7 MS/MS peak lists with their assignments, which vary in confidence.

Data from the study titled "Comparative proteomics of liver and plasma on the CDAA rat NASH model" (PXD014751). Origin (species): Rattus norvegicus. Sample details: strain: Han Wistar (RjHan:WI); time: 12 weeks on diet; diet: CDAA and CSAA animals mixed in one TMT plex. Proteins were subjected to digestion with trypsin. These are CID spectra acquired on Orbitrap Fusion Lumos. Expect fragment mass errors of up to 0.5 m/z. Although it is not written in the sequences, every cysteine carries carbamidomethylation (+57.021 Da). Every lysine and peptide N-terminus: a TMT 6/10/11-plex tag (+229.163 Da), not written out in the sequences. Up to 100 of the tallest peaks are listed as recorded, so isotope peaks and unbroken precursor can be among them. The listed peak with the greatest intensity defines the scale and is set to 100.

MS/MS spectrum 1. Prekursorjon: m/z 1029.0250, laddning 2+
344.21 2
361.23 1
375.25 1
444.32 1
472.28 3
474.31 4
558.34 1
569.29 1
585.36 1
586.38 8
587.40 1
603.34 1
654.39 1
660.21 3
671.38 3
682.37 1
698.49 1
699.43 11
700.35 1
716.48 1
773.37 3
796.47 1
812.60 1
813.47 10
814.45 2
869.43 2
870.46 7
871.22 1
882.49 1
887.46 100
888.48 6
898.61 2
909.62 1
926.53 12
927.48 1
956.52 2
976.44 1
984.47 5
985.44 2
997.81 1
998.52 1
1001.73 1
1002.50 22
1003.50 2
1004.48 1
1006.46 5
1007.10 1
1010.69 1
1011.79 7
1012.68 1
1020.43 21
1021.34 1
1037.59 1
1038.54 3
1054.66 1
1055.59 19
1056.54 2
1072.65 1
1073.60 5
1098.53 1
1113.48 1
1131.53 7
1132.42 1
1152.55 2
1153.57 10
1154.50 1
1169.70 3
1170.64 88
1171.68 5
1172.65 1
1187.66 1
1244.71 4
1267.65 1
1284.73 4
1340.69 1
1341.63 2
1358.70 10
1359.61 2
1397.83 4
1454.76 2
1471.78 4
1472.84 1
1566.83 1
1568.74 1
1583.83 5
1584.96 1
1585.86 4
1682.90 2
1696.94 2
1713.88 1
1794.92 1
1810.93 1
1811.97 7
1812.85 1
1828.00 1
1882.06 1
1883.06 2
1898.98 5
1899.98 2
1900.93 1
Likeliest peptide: NQNINLEN[+0.9840]NLGEVEAR
Confidence: good
Not ruled out: -
Chemical formula: C82[13C]4H142N25[15N]O32 | Monoisotopic mass: 2056.0388 Da | Taxon: Rattus norvegicus | Neutral mass: 2056.035 Da | Stretches of unproven order: N1-Q2, G11-E12, V13-E14
Ions assigned: y(4)+ at 474.31, y(7)+ at 773.37, y(8)+ at 887.46, y(9)+ at 1002.50, y(10)+ at 1131.53, y(11)+ at 1244.71, y(12)+ at 1358.70, y(13)+ at 1471.78, y(14)+ at 1585.86, b(2)+ at 472.28, b(3)+ at 586.38, b(4)+ at 699.43, b(5)+ at 813.47, b(6)+ at 926.53, b(7)+ at 1055.59, b(8)+ at 1170.64, b(9)+ at 1284.73, b(10)+ at 1397.83, b(12)+ at 1583.83, b(14)+ at 1811.97, b(15)+ at 1883.06, y(8)-H2O+ at 869.43, y(8)-NH3+ at 870.46, y(9)-H2O+ at 984.47, b(7)-NH3+ at 1038.54, b(8)-NH3+ at 1153.57, b(3)+ M+1 at 587.40, b(4)+ M+1 at 700.35, b(5)+ M+1 at 814.45, y(8)+ M+1 at 888.48, b(6)+ M+1 at 927.48, y(9)-H2O+ M+1 at 985.44, y(9)+ M+1 at 1003.50, b(7)+ M+1 at 1056.54, y(10)+ M+1 at 1132.42, b(8)-NH3+ M+1 at 1154.50, b(8)+ M+1 at 1171.68, y(12)+ M+1 at 1359.61, y(13)+ M+1 at 1472.84, b(12)+ M+1 at 1584.96, b(14)+ M+1 at 1812.85

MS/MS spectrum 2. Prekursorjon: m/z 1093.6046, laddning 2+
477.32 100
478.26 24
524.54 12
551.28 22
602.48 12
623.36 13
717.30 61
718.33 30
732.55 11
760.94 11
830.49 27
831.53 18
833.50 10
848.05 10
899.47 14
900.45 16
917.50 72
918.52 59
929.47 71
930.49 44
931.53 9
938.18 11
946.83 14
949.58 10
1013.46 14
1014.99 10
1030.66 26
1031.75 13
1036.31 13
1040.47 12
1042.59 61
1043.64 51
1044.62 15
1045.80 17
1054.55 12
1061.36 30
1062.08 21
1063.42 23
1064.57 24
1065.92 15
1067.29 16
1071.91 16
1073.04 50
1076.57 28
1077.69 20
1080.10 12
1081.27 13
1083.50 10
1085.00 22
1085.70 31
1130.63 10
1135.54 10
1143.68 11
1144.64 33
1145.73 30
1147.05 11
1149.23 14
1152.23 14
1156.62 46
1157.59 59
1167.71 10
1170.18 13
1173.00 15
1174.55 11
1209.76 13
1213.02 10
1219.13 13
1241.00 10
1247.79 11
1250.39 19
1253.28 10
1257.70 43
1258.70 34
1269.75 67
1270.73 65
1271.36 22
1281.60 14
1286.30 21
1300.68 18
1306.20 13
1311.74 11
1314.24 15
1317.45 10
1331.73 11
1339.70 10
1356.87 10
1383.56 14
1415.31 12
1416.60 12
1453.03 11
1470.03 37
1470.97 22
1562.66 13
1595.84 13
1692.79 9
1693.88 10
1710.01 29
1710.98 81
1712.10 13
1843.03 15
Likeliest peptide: DGSIDLVINLPNNN[+0.9840]TK
Confidence: tentative
Not ruled out: DGSIDLVINLPNN[+0.9840]NTK [speculative]; DGSIDLVINLPN[+0.9840]NNTK [speculative]
Taxon: Rattus norvegicus | Neutral mass: 2185.195 Da
Ions assigned (first sequence): y(2)+ at 477.32, y(6)+ at 917.50, y(7)+ at 1030.66, y(8)+ at 1144.64, y(9)+ at 1257.70, y(10)+ at 1356.87, y(11)+ at 1470.03, b(4)+ at 602.48, b(5)+ at 717.30, b(6)+ at 830.49, b(7)+ at 929.47, b(8)+ at 1042.59, b(9)+ at 1156.62, b(10)+ at 1269.75, b(14)+ at 1710.01, y(6)-H2O+ at 899.47, y(6)-NH3+ at 900.45, y(10)-NH3+ at 1339.70, b(14)-NH3+ at 1692.79, y(2)+ M+1 at 478.26, b(5)+ M+1 at 718.33, b(6)+ M+1 at 831.53, b(7)+ M+1 at 930.49, y(7)+ M+1 at 1031.75, b(8)+ M+1 at 1043.64, y(8)+ M+1 at 1145.73, y(9)+ M+1 at 1258.70, b(10)+ M+1 at 1270.73, y(11)+ M+1 at 1470.97, b(14)-NH3+ M+1 at 1693.88

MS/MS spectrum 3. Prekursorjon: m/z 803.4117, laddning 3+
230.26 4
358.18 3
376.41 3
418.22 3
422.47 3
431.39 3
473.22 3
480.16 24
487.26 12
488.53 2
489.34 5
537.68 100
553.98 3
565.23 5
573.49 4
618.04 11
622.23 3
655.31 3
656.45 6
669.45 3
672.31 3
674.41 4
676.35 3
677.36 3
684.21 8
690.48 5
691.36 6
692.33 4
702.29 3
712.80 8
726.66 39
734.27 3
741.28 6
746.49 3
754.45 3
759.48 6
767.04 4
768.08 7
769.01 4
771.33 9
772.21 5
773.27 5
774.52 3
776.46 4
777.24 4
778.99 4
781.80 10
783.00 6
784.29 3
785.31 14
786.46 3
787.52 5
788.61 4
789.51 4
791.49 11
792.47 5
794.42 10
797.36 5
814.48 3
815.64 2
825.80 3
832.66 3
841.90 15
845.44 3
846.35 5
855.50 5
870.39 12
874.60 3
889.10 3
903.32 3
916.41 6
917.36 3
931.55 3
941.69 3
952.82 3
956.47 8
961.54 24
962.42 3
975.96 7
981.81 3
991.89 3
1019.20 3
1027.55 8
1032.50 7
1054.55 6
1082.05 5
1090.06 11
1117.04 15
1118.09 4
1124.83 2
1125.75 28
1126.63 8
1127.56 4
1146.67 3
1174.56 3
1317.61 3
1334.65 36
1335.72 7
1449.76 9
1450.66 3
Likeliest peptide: AADKDN[+0.9840]CFATEGPNLVAR
Confidence: firm
Not ruled out: -
Chemical formula: C97[13C]8H168N26[15N]2O34S | Monoisotopic mass: 2407.2208 Da | Taxon: Rattus norvegicus | Neutral mass: 2407.213 Da | Stretches of unproven order: K4-D5, P13-N14, A17-R18
Ions assigned: y(6)+ at 669.45, y(8)+ at 855.50, y(9)+ at 956.47, y(10)+ at 1027.55, y(11)+ at 1174.56, y(12)+ at 1334.65, y(13)+ at 1449.76, y(15)++ at 961.54, y(16)++ at 1019.20, y(17)++ at 1054.55, b(3)+ at 487.26, b(5)++ at 480.16, b(6)++ at 537.68, b(7)++ at 618.04, b(11)++ at 841.90, b(12)++ at 870.39, b(14)++ at 975.96, b(15)++ at 1032.50, b(16)++ at 1082.05, b(9)++ or y(7)+ at 726.66, y(12)+ M+1 at 1335.72, y(13)+ M+1 at 1450.66

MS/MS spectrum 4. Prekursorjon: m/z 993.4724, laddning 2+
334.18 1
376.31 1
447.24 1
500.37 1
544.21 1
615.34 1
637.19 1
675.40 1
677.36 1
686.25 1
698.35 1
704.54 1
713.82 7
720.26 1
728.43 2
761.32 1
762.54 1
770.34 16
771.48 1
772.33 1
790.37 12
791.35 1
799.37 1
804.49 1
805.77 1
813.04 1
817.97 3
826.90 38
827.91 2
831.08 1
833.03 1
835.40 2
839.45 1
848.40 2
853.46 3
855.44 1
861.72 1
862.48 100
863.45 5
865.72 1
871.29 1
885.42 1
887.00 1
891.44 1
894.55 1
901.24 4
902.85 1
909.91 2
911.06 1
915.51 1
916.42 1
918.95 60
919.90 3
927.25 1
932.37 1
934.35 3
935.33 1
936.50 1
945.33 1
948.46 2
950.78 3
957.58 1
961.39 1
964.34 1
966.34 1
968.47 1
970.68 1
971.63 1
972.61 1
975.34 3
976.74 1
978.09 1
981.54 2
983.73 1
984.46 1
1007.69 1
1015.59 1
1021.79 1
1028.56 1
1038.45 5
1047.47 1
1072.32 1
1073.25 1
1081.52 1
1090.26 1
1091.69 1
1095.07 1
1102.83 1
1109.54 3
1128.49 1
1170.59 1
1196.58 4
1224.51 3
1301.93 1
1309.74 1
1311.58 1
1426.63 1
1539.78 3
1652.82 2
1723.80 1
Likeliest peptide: ADCTITM[+15.9949]ADSDLLALM
Confidence: good
Not ruled out: -
Chemical formula: C79[13C]4H141N18[15N]O30S3 | Monoisotopic mass: 1984.9358 Da | Neutral mass: 1984.930 Da | Stretches of unproven order: A1-I5, T6-M7, S10-L12, L13-M16
Ions assigned: y(9)+ at 948.46, b(5)+ at 790.37, b(7)+ at 1038.45, b(8)+ at 1109.54, b(9)+ at 1224.51, b(12)+ at 1539.78, b(12)++ at 770.34, b(5)+ M+1 at 791.35

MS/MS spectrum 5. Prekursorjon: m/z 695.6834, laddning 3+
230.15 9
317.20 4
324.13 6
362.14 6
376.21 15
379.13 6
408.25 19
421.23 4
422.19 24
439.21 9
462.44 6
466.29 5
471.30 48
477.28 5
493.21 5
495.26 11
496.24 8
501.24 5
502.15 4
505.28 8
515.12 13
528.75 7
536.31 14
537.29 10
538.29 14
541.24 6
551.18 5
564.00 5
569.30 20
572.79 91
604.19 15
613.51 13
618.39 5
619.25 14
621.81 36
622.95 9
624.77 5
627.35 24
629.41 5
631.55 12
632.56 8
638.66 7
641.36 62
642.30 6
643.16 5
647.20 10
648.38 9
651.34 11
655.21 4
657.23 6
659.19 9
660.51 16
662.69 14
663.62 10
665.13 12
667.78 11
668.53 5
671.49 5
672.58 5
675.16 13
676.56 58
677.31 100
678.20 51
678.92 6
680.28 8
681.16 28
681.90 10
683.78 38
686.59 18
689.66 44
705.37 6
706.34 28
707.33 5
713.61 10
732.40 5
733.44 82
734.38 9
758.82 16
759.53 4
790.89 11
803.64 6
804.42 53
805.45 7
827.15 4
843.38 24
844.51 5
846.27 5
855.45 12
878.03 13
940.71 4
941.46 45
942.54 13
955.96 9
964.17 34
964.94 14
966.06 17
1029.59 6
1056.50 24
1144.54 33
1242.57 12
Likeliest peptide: TTHHHWDHAGGNEK
Confidence: firm
Not ruled out: -
Chemical formula: C85[13C]8H135N27[15N]2O26 | Monoisotopic mass: 2084.0342 Da | Taxon: Rattus norvegicus | Neutral mass: 2084.028 Da | Stretches of unproven order: T2-H3
Ions assigned: y(1)+ at 376.21, y(2)+ at 505.28, y(3)+ at 619.25, y(5)+ at 733.44, y(6)+ at 804.42, y(7)+ at 941.46, y(7)++ at 471.30, y(8)+ at 1056.50, y(8)++ at 528.75, y(9)+ at 1242.57, y(9)++ at 621.81, y(11)++ at 758.82, y(13)++ at 878.03, b(3)+ at 569.30, b(4)+ at 706.34, b(5)+ at 843.38, b(6)+ at 1029.59, b(7)+ at 1144.54, b(7)++ at 572.79, b(8)++ at 641.36, b(9)++ at 677.31, b(10)++ at 705.37, b(12)++ at 790.89, b(13)++ at 855.45, b(9)-H2O++ at 667.78, a(3)+ at 541.24, prec-H2O+++ at 689.66, b(4)+ M+1 at 707.33, y(5)+ M+1 at 734.38, y(6)+ M+1 at 805.45, b(5)+ M+1 at 844.51, y(7)+ M+1 at 942.54

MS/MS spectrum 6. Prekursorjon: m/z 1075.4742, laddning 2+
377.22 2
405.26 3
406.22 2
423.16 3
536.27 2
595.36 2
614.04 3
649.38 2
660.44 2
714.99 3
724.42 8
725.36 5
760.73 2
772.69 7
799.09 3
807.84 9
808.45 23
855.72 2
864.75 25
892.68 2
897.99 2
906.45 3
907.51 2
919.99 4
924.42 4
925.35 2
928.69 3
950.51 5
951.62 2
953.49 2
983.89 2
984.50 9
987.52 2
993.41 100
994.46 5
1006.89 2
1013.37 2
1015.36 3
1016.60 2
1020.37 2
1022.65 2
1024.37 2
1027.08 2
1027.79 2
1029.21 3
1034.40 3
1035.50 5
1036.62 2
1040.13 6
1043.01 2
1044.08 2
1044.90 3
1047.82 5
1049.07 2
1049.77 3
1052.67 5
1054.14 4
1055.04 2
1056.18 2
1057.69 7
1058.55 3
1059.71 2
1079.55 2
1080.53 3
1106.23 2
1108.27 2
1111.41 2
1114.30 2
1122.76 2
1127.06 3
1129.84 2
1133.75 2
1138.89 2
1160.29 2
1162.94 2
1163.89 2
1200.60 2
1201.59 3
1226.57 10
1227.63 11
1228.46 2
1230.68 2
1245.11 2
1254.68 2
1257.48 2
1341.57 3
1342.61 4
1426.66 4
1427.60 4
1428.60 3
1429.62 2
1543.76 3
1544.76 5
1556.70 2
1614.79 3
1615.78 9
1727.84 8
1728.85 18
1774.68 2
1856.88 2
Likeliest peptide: FAM[+15.9949]EPEEFDSDALQEF
Confidence: good
Not ruled out: -
Chemical formula: C93[13C]4H137N18[15N]O34S | Monoisotopic mass: 2148.9401 Da | Taxon: Rattus norvegicus | Neutral mass: 2148.934 Da | Stretches of unproven order: A2-E4, P5-E6, S10-D11, Q14-F16
Ions assigned: y(3)+ at 423.16, y(4)+ at 536.27, y(8)+ at 924.42, y(12)+ at 1426.66, b(1)+ at 377.22, b(4)+ at 724.42, b(6)+ at 950.51, b(7)+ at 1079.55, b(8)+ at 1226.57, b(9)+ at 1341.57, b(11)+ at 1543.76, b(12)+ at 1614.79, b(13)+ at 1727.84, y(3)-H2O+ at 405.26, y(8)-H2O+ at 906.45, b(4)+ M+1 at 725.36, y(8)+ M+1 at 925.35, b(6)+ M+1 at 951.62

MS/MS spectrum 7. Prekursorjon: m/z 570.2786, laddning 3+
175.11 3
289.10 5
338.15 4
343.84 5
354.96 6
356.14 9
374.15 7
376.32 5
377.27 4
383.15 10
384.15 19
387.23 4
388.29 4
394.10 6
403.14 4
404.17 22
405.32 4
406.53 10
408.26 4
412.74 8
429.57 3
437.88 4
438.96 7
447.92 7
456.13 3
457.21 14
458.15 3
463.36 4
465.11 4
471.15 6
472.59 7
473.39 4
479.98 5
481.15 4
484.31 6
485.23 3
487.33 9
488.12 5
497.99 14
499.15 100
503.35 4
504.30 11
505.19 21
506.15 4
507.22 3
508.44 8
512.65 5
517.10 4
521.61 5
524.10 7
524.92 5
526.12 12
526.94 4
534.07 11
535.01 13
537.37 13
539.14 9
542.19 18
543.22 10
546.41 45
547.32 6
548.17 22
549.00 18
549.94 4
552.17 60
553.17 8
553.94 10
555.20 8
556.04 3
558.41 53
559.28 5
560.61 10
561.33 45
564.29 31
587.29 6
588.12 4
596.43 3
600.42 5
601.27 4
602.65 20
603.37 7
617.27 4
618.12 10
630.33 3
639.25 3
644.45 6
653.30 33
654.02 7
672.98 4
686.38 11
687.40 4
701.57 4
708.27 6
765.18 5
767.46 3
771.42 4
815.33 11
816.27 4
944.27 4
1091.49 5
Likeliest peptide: IDEVEEM[+15.9949]LTNN[+0.9840]R
Confidence: tentative
Not ruled out: IDEVEEM[+15.9949]LTN[+0.9840]NR [tentative]
Taxon: Rattus norvegicus | Neutral mass: 1707.814 Da
Ions assigned (first sequence): y(1)+ at 175.11, y(3)+ at 404.17, y(4)+ at 505.19, y(5)+ at 618.12, y(6)+ at 765.18, y(6)++ at 383.15, y(9)++ at 561.33, b(3)+ at 587.29, b(4)+ at 686.38, b(5)+ at 815.33, b(7)+ at 1091.49, b(7)++ at 546.41, b(8)++ at 602.65, b(9)++ at 653.30, y(4)-H2O+ at 487.33, b(7)-H2O++ at 537.37, prec-H2O+++ at 564.29, y(3)+ M+1 at 405.32, y(4)+ M+1 at 506.15, b(4)+ M+1 at 687.40, b(5)+ M+1 at 816.27